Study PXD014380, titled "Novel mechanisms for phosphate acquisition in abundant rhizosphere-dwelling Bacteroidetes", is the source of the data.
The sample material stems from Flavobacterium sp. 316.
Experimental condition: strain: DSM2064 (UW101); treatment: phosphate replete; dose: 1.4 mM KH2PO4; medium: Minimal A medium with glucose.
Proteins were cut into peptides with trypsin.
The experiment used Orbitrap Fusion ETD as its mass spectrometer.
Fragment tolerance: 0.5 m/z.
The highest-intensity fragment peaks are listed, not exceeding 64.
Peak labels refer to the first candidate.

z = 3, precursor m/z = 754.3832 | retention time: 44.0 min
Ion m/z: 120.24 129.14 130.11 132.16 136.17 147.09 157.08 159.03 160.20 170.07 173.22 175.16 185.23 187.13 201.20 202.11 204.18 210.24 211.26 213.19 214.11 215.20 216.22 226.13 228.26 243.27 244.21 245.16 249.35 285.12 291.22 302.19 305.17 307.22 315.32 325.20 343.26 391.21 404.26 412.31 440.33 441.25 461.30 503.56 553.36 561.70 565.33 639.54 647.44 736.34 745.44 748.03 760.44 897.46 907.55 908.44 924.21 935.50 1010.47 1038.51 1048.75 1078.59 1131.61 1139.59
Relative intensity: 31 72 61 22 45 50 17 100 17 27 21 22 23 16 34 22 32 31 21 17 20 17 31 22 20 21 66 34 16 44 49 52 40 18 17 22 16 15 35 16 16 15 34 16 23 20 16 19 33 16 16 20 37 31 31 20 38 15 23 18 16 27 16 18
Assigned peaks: 147.09 = y1, 305.17 = y3, 404.26 = y4, 461.30 = y5, 897.46 = y8, 1139.59 = y10, 924.21 = y16^2, 1038.51 = y18^2, 302.19 = b2, 129.14 = y1-H2O, 136.17 = immonium Y, 159.03 = immonium W
Top candidate: WDISQNKLHE[+14.0157]VSWYGVGTK
Assignment confidence: fair
Lower-ranked matches: none